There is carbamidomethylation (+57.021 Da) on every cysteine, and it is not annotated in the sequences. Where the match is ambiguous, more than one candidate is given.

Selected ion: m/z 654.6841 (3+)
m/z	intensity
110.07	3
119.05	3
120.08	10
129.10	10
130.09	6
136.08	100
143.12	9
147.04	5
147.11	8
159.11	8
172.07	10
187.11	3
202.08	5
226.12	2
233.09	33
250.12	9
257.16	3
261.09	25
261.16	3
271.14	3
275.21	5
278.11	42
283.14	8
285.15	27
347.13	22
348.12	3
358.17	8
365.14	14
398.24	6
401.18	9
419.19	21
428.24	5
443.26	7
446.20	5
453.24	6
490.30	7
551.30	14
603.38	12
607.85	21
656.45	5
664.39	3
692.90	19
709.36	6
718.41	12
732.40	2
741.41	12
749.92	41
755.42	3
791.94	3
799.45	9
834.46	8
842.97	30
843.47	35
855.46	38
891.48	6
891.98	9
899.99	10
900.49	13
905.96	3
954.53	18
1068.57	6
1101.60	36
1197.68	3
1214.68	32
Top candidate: YNSVNGIIFVHDLTNKK, 0.99
Mods: none; Calculated mass: 1961.0371 Da; Intensity explained: 84%; Taxon: Homo sapiens; Observed mass: 1961.030 Da
Fragment matches: Imm-Y 136.08, b2 278.11, y13++ 749.92, y7 855.46, y9 1101.60, y15++ iso1 843.47, y10 1214.68, y15++ 842.97, int NGI 285.15, b2-NH3 261.09, b3-H2O 347.13, y10++ 607.85, y12++ 692.90, y8 954.53, y9++ 551.30, b3 365.14, y16++ iso1 900.49, y6 718.41, y5 603.38, y13-NH3++ 741.41, y16++ 899.99, int NG 172.07, Imm-F 120.08, y1-H2O 129.10, y14++ 799.45, a2 250.12, y16-NH3++ iso1 891.98, int SVNG 358.17, y1 147.11, int SV-CO 159.11, y15-NH3++ 834.46, y4 490.30, int NGII 398.24, y16-NH3++ 891.48, y1-NH3 130.09, int NS 202.08, b4-H2O 446.20, y7++ 428.24, y2 275.21, Imm-H 110.07, int IF 261.16, int VNG 271.14, b3-NH3 348.12, int SV 187.11, y11++ 664.39

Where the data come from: The analysed material came from Homo sapiens. Fragmentation = HCD.